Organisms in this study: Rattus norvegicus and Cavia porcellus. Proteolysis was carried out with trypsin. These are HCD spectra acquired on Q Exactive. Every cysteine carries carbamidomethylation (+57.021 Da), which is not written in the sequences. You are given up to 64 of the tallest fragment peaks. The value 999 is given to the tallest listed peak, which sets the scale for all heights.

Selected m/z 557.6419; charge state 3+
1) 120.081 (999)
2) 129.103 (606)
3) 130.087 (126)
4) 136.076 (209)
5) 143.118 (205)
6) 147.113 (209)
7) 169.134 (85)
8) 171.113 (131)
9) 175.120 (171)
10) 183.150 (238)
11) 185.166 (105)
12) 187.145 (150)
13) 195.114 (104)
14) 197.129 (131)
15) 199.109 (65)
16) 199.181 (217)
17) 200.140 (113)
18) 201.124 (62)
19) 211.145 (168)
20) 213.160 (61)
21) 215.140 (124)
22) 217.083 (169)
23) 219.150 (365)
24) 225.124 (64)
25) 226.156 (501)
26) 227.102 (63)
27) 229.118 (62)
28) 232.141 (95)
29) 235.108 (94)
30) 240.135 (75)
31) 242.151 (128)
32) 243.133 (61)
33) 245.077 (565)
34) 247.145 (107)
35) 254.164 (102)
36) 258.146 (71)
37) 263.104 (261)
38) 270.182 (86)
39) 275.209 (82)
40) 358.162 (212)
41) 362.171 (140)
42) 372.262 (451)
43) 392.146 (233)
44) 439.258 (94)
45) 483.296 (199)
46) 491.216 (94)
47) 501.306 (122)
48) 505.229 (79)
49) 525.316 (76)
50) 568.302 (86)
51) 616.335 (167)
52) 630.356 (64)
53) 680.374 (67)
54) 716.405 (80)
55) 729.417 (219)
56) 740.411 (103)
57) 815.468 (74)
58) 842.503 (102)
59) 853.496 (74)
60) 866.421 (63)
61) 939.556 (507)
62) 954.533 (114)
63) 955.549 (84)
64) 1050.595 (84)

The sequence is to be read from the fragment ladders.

Precursor record: m/z 557.6419 | charge 3+ | neutral mass 1669.904 Da.

y ladder from the C-terminus, baseline water + proton = 19.018:
y1 147.113: +128.095 = K
y2 275.209: +128.096 = K
y3 372.262: +97.053 = P
y4 501.306: +129.044 = E
y5 616.335: +115.029 = D
y6 729.417: +113.082 = L/I
y7 842.503: +113.086 = L/I
y8 939.556: +97.053 = P
Last y ion to whole peptide (MH+): 731.36 = a gap that this step does not resolve

The b series goes from the N-terminus, and its starting value is a proton (1.007):
b2 247.145: +246.138 = a gap consistent with F + V
b3 362.171: +115.026 = D
b4 491.216: +129.045 = E

From b 491.216, y 939.556 and the neutral mass: 241.15 = a gap consistent with L/I + Q

The steps fix (246.138 Da)DE(241.15 Da)PLLDEPKK, where a mass stands for residues that they leave open. L = Leu or Ile.

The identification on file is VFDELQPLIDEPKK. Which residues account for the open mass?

- VF: calculated 246.137, observed 246.138
- LQ: calculated 241.143, observed 241.15
Its calculated mass is 1669.893 Da, and the precursor gives 1669.904.

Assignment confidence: 99%
Fragment annotation:
imm F 120.081
y1-H2O 129.103
y1-NH3 130.087
y1 147.113
a2 219.150
y4-H2O++ 242.151
b2 247.145
y2 275.209
int(DEL) 358.162
b3 362.171
y3 372.262
int(FDE) 392.146
int(PLID) 439.258
y4-H2O 483.296
b4 491.216
y4 501.306
int(FDEL) 505.229
int(PLIDE) 568.302
y5 616.335
y6 729.417
y7 842.503
y8 939.556
y9-NH3 1050.595